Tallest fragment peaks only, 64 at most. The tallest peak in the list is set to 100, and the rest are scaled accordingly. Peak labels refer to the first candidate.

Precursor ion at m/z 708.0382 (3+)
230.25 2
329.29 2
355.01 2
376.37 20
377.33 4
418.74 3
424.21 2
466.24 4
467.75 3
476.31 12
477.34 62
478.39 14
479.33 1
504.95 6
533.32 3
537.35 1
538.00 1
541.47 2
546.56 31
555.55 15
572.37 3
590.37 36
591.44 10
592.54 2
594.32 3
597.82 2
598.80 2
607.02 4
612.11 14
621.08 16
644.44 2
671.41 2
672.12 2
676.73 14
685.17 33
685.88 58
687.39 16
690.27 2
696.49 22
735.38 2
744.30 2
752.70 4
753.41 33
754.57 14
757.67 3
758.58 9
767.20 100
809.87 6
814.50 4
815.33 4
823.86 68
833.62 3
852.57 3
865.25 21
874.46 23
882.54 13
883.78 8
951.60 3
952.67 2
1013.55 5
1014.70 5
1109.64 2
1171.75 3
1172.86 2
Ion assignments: y1 at 376.37, y2 at 477.34, y3 at 590.37, y4 at 753.41, y5 at 882.54, y6 at 1013.55, y8 at 1171.75, y13(3+) at 598.80, b1 at 329.29, b2 at 466.24, b3 at 594.32, b4(2+) at 355.01, b5(2+) at 418.74, b6 at 951.60, b6(2+) at 476.31, b7(2+) at 504.95, b8 at 1109.64, b8(2+) at 555.55, b9(2+) at 621.08, b10(2+) at 685.17, b11(2+) at 767.20, b12(2+) at 823.86, y3-18 at 572.37, y4-18 at 735.38, b8-18(2+) at 546.56, b12-18(2+) at 814.50, b10-18(2+) or b10-17(2+) at 676.73, y2 isotope at 478.39, y3 isotope at 591.44, y4 isotope at 754.57, b6 isotope at 952.67, y8 isotope at 1172.86
Candidate sequences:
1. (tmt)-VHQNQDGTMEYLTK(tmt) (confidence 0.99)
Formula: C86[13C]8H150N22[15N]2O29S; Precursor mass error: -0.1 ppm; Intensity explained: 70%; Backbone bonds with an ion: 13 of 13; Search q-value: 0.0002; Protein: Signal peptidase complex catalytic subunit SEC11 (PAPYR_965, A0ABQ8UXP8); Residues: 102-115; Species: Paratrimastix pyriformis

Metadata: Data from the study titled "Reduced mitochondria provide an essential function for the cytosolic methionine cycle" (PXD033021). Species sampled: Paratrimastix pyriformis. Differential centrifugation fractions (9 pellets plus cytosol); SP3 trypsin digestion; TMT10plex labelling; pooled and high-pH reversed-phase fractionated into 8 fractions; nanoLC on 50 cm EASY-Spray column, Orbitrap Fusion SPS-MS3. Proteins were cut into peptides with trypsin. Instrument: Orbitrap Fusion, CID. Fragments were measured at unit resolution, so match them within 0.5 m/z.